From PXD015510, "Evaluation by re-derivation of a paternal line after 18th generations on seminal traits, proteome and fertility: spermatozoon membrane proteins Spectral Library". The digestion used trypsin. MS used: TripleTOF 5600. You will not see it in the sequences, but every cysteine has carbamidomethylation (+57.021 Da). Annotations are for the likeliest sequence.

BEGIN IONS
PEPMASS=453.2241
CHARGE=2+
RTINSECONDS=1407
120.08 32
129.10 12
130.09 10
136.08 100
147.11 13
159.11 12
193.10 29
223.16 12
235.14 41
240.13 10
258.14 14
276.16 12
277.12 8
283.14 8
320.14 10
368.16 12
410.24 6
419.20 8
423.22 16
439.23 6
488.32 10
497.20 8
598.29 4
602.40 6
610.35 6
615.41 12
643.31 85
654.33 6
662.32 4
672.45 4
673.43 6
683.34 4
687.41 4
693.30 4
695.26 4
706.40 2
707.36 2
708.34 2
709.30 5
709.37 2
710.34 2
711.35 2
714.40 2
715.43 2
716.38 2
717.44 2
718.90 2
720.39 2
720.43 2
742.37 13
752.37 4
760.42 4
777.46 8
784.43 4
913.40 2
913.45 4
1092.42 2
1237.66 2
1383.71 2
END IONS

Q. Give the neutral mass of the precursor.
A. 904.434 Da. Working: subtract the proton mass 1.00728 from the m/z, then multiply by 2.

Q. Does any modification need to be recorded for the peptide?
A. No.

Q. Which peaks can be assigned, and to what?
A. 120.08 [imm. F] | 129.10 [y1-18] | 130.09 [y1-17] | 136.08 [imm. Y] | 147.11 [y1] | 235.14 [a2] | 258.14 [y2-18] | 276.16 [y2] | 423.22 [y3] | 497.20 [GYFE internal] | 742.37 [y6]

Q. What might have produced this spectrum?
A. YVGYFEK
Assignment confidence: very high, 98%

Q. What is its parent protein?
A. Uncharacterized protein (G1TEB2), residues 284 to 290 (not unique: other genes encoding it, 1).

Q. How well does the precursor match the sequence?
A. Calculated m/z 453.2238 implies an error of +0.6 ppm.

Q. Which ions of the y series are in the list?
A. y1, y2, y3 and y6.

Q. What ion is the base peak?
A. The peak at m/z 136.08 is the ion imm. Y, which here means the immonium ion of tyrosine.